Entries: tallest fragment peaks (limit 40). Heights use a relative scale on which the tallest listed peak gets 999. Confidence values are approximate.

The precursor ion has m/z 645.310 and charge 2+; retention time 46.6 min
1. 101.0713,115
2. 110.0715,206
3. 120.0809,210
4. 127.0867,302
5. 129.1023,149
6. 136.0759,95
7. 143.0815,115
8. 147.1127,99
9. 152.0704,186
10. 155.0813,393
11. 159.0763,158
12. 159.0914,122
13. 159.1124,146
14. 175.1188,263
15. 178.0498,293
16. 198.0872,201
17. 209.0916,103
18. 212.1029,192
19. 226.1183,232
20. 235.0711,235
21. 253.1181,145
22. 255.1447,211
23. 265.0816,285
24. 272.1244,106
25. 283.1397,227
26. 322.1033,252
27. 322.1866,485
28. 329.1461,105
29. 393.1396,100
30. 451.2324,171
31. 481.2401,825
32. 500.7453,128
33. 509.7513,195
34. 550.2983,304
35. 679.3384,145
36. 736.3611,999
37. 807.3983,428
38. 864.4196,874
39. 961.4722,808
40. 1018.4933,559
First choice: GDVGPGAGEVEFR (confident)
Modifications: none; Monoisotopic mass: 1288.6048 Da; Matched intensity: 71%; Bond coverage: 10 of 12; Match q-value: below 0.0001; Observed mass: 1288.605 Da; Residues whose order the peaks leave open: G1-V3
Peak identities: 120.0809: imm(F), 127.0867: internal GP-CO, 155.0813: internal GP, 175.1188: y1, 212.1029: internal GPG, 226.1183: internal PGA, 272.1244: b3, 283.1397: internal GPGA, 322.1866: y2, 329.1461: b4, 451.2324: y3, 481.2401: y9(2+), 500.7453: y10-H2O(2+), 509.7513: y10(2+), 550.2983: y4, 679.3384: y5, 736.3611: y6, 807.3983: y7, 864.4196: y8, 961.4722: y9, 1018.4933: y10

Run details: Source species: Drosophila melanogaster. enzyme=trypsin. Tandem mass spectra were obtained on Q Exactive by means of HCD fragmentation.